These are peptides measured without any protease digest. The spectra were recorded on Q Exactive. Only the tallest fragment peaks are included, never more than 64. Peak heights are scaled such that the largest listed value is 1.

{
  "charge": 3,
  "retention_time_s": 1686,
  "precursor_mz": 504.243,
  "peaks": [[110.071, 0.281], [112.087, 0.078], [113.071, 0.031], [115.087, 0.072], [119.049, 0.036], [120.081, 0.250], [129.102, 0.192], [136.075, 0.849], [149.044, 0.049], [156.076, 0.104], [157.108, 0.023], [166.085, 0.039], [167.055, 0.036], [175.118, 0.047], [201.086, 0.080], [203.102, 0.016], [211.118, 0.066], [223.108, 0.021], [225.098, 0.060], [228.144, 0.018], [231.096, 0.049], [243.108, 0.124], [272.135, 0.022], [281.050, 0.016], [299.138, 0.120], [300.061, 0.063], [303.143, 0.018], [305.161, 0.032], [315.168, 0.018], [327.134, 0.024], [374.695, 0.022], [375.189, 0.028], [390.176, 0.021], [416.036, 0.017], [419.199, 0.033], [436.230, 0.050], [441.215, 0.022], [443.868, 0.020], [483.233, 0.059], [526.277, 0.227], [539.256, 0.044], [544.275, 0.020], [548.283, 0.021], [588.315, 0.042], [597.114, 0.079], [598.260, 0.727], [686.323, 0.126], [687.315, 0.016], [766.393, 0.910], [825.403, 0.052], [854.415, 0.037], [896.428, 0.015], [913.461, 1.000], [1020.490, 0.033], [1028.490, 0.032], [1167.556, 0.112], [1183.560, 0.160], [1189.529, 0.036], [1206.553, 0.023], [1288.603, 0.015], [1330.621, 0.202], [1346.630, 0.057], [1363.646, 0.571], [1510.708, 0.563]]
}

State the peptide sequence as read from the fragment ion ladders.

The precursor ion at m/z 504.243 carries charge 3+, so its neutral mass is 1509.707 Da.

Stepping through the y ions from the C-terminus, beginning from water plus a proton (19.018):
y1 166.085: +147.067 = F
y3 436.230: +270.145 = a gap that could be N + R
y5 686.323: +250.093 = a gap that could be C + F, or S + Y
y7 913.461: +227.138 = a gap that could be A + R, or L/I + N, or Q + V
y8 1028.490: +115.029 = D
Going from the last y ion to the whole peptide (MH+): 482.22 = a gap (residues unknown)

Start at 1.007 (a proton) and follow the b series from the N-terminus:
b2 327.134: +326.127 = tentatively Y + Y
b3 483.233: +156.099 = R
b4 598.260: +115.027 = D
b6 825.403: +227.143 = a gap that could be A + R, or L/I + N, or Q + V
b? 1189.529: +364.126 = a gap (residues unknown)
Delta mass, final b ion to full peptide (MH+ minus water): 303.17 = a gap that could be F + R

From b 1189.529, y 436.230 and the neutral mass: 114.04 = N
From b 1189.529, y 166.085 and the neutral mass: 156.11 = R

Sequence with mass gaps: {326.127}RD{227.143}{250.093}NRF.

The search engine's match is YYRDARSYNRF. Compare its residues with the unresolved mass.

326.127 Da is YY, whose residues add up to 326.127.
227.143 Da is AR, whose residues add up to 227.138.
250.093 Da is SY, whose residues add up to 250.095.
Total: 1509.711 Da calculated, 1509.707 Da from the precursor.

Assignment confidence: 0.99
Labelled peaks:
m/z 166.085: y1
m/z 436.230: y3
m/z 686.323: y5
m/z 913.461: y7
m/z 1028.490: y8
m/z 327.134: b2
m/z 483.233: b3
m/z 598.260: b4
m/z 825.403: b6
m/z 1189.529: b9
m/z 305.161: y2-NH3
m/z 419.199: y3-NH3
m/z 896.428: y7-NH3
m/z 1167.556: y9-NH3
m/z 1330.621: y10-NH3
m/z 299.138: a2
m/z 1510.708: prec
m/z 228.144: int(AR)
m/z 272.135: int(RD)
m/z 112.087: immonium R-NH3
m/z 120.081: immonium F
m/z 136.075: immonium Y